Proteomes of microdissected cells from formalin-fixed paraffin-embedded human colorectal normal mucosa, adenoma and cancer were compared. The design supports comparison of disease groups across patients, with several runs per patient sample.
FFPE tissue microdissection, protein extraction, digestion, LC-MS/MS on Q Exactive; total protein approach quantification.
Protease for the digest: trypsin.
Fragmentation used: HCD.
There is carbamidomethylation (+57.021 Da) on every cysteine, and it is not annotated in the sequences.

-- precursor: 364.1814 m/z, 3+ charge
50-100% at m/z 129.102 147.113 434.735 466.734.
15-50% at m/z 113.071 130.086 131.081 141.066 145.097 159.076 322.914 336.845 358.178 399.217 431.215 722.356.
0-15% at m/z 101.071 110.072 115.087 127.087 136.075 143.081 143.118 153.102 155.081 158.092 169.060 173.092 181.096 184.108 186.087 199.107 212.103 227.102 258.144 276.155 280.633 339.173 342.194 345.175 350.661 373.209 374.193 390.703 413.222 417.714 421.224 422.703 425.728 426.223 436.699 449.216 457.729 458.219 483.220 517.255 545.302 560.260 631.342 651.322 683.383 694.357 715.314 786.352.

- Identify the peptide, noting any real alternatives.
  GTANARM[Oxidation]PEK
Estimated confidence: 0.99

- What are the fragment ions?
  - 129.102: y1-H2O
- 130.086: y1-NH3
- 131.081: a2
- 141.066: b2-H2O
- 145.097: int TA-CO
- 147.113: y1
- 155.081: int TA-H2O
- 158.092: int AN-CO
- 159.076: b2
- 173.092: int TA
- 186.087: int AN
- 199.107: int PE-CO
- 212.103: b3-H2O
- 227.102: int PE
- 258.144: y2-H2O
- 276.155: y2
- 342.194: y6-CH4SO++
- 345.175: y9+++
- 350.661: b7-H2O++
- 358.178: prec-H2O+++
- 373.209: y3
- 374.193: y6++
- 399.217: y7-CH4SO++
- 413.222: int ANAR
- 422.703: y7-NH3++
- 431.215: y7++
- 434.735: y8-CH4SO++
- 457.729: y8-H2O++
- 458.219: y8-NH3++
- 466.734: y8++
- 517.255: y9++
- 683.383: y6-CH4SO